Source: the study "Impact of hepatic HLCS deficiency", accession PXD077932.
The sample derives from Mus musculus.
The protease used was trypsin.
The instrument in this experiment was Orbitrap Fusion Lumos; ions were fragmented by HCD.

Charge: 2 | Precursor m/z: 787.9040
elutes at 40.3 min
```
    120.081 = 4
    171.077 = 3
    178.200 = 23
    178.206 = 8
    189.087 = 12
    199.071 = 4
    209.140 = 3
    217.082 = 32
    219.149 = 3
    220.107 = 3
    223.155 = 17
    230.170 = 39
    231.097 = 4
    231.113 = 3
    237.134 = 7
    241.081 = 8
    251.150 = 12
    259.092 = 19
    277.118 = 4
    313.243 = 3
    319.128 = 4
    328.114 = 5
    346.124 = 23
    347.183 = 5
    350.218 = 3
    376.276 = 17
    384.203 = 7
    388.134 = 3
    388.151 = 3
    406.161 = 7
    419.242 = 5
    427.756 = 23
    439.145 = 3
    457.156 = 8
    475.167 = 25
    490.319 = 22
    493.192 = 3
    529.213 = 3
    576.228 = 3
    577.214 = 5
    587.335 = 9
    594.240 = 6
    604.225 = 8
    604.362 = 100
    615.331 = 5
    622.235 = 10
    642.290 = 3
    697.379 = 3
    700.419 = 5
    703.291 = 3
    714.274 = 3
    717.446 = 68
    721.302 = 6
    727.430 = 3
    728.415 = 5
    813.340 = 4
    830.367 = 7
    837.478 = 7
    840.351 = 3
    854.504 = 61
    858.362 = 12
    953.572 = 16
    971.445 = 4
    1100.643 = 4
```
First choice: SEEEFVHINNK[TMT6plex] (prob. 99%)
Modified residues: a TMT 6/10/11-plex tag on K11 | Calculated monoisotopic mass: 1573.7939 Da | Precursor error: -0.3 ppm | Share of listed intensity explained: 87% | Bond coverage: 9 of 10 | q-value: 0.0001 | Taxon: Mus musculus | Precursor neutral mass: 1573.793 Da
Explained peaks: y1 at 376.276, y2 at 490.319, y3 at 604.362, y4 at 717.446, y5 at 854.504, y5²⁺ at 427.756, y6 at 953.572, y7 at 1100.643, b2 at 217.082, b3 at 346.124, b4 at 475.167, b5 at 622.235, b6 at 721.302, b7 at 858.362, b8 at 971.445, y3-NH3 at 587.335, y4-NH3 at 700.419, y5-NH3 at 837.478, y5-NH3²⁺ at 419.242, b2-H2O at 199.071, b3-H2O at 328.114, b4-H2O at 457.156, b5-H2O at 604.225, b6-H2O at 703.291, b7-H2O at 840.351, a2 at 189.087, a5 at 594.240, a7 at 830.367, int VH-CO at 209.140, int HI-CO at 223.155, int EE-CO at 231.097, int VH at 237.134, int EE-H2O at 241.081, int HI at 251.150, int EE at 259.092, int EF at 277.118, int VHI at 350.218, int FVH at 384.203, int EEE at 388.134, int EEF-H2O at 388.151, int EEF at 406.161, imm F at 120.081, intact tag at 230.170